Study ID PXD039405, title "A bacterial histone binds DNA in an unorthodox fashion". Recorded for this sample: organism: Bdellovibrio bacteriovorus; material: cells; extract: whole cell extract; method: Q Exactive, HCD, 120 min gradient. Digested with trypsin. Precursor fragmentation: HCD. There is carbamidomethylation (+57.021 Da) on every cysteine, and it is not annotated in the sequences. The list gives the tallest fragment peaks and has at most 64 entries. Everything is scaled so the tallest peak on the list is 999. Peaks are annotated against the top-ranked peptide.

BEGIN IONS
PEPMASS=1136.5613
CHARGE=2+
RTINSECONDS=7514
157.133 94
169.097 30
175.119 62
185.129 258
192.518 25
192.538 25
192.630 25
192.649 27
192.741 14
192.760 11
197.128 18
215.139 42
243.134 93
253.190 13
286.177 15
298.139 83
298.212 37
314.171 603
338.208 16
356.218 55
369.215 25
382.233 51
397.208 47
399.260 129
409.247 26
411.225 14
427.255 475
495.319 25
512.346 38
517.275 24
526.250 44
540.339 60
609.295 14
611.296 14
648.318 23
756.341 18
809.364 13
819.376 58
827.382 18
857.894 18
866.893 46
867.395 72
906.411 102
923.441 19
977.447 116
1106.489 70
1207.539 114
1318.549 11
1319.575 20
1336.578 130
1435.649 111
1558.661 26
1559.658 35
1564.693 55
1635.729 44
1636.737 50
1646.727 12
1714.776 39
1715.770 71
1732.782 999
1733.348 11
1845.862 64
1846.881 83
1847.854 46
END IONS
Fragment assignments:
y1: 175.119
y4: 517.275
y5: 648.318
y7: 819.376
y8: 906.411
y9: 977.447
y10: 1106.489
y11: 1207.539
y12: 1336.578
y13: 1435.649
y14: 1564.693
y15: 1635.729
y16: 1732.782
y16++: 866.893
y17: 1845.862
y17++: 923.441
b2: 185.129
b3: 314.171
b4: 427.255
b5: 540.339
y15-H2O++: 809.364
y16-H2O: 1714.776
y16-NH3: 1715.770
y16-H2O++: 857.894
b4-H2O: 409.247
a2: 157.133
a3: 286.177
a4: 399.260
a5: 512.346
int(PA): 169.097
int(LE-CO): 215.139
int(LE): 243.134
int(PAE): 298.139
int(LEI-H2O): 338.208
int(LEI): 356.218
int(PAEV): 397.208
int(IPAE): 411.225
int(PAEVE): 526.250
y16++ isotope: 867.395
y15 isotope: 1636.737
Candidate peptides:
1) ALEIIPAEVETEASGNMNLDR (0.99)
Mass error: +1.2 ppm; Matched intensity: 88%; Backbone bonds with an ion: 16 of 20; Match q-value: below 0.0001; Species: Bdellovibrio bacteriovorus; Neutral mass: 2271.108 Da